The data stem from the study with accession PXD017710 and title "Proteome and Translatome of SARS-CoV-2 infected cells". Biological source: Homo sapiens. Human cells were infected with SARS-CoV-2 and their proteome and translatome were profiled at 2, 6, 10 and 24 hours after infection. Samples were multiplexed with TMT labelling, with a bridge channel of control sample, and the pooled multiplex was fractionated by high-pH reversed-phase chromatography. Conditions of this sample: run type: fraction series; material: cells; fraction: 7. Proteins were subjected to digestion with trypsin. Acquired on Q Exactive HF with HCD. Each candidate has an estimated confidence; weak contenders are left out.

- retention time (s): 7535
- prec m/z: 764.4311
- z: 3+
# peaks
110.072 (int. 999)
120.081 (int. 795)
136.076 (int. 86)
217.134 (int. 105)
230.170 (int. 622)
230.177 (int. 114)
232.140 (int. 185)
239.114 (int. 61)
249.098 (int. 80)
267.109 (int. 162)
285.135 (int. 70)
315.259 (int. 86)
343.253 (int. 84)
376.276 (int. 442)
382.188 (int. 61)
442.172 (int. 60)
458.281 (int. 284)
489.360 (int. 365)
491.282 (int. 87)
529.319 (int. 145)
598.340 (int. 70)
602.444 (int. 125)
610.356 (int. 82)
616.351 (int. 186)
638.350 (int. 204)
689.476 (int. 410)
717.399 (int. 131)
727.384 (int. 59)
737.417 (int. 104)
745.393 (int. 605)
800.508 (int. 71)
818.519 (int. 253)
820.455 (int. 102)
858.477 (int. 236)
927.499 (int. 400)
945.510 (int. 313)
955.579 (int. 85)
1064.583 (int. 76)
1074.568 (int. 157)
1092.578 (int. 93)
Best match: [TMT6plex]-IDASELSFPFHESILK[TMT6plex]
Reliability: 0.99
Other contenders: none
Modified residues: a TMT 6/10/11-plex tag on the N-terminus and a TMT 6/10/11-plex tag on K16; Precursor mass error: +4.4 ppm; Explained intensity: 87%; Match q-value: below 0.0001; Protein: Lamina-associated polypeptide 2, isoform alpha (TMPO, P42166); Position in protein: 485-500; Observed mass: 2290.271 Da
Peaks accounted for: 110.07 Imm-H; 120.08 Imm-F; 230.17 cleaved tag; 745.39 b5; 376.28 y1; 689.48 y4; 927.50 b7-18; 489.36 y2; 945.51 b7; 458.28 b2; 818.52 y5; 858.48 b6; 616.35 b4; 267.11 int HE; 1074.57 b8-18; 529.32 b3; 717.40 y10^2; 602.44 y3; 1092.58 b8; 315.26 a1; 955.58 y6; 343.25 b1; 249.10 int HE-18; 1064.58 a8; 800.51 y5-18; 285.14 int FH; 598.34 b4-18; 382.19 int PFH; 239.11 int HE-28; 727.38 b5-18